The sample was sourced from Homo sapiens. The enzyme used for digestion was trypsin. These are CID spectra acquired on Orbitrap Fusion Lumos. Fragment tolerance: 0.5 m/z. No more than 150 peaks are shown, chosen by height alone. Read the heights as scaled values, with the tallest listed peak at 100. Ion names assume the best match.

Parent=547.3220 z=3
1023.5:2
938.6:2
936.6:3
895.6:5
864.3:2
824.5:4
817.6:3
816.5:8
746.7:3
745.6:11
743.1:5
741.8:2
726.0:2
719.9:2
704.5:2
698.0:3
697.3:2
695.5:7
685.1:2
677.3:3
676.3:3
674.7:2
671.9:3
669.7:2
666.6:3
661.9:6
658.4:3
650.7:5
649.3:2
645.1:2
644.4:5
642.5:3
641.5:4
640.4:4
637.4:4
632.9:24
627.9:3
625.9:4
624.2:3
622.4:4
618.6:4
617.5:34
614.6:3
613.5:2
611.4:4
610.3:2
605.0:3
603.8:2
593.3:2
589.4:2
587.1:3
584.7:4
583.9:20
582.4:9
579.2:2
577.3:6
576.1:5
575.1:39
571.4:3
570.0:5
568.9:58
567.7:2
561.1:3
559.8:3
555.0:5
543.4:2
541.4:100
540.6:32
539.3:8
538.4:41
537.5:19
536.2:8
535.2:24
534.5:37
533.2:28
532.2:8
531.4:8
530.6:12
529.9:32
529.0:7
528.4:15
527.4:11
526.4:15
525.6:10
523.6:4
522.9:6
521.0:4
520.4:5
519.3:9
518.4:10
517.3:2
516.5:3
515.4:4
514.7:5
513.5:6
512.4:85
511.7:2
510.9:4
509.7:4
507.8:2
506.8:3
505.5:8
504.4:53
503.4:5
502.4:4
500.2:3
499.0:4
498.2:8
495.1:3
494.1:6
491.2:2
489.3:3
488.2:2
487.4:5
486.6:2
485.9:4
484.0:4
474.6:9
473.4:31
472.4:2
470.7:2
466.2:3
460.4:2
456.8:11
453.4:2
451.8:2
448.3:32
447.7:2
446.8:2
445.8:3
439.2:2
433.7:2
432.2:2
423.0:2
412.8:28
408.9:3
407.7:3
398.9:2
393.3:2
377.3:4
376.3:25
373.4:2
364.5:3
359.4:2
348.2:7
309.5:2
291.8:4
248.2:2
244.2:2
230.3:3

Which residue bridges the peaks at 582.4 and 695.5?
They sit 113.1 apart, and that matches leucine or isoleucine (L/I) (residue mass 113.1).

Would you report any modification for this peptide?
Yes, it has a TMT 6/10/11-plex tag on the N-terminus and a TMT 6/10/11-plex tag on K10.

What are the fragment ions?
y1 376.3, y2 504.4, y3 617.5, y4 745.6, y5 816.5, y6^2 473.4, y7^2 529.9, b3 582.4, b4 695.5, b5 824.5, b5^2 412.8, b6 895.6, b6^2 448.3, b7^2 512.4, b8^2 568.9, b9^2 632.9, parent-H2O^3 541.4, y1 13C 377.3, y2 13C 505.5, y3 13C 618.6, y4 13C 746.7, y5 13C 817.6

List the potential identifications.
(+229.16)-NTHLEAQLQK(+229.16)
Confidence in the match: 99%
Competing matches: none

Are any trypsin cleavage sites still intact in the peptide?
None were missed.

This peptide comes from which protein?
Centrosome-associated protein CEP250 (CEP250, Q9BV73), residues 661 to 670.

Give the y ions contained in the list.
y1, y2, y3, y4, y5, y6 and y7.

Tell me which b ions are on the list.
b3, b4, b5, b6, b7, b8 and b9.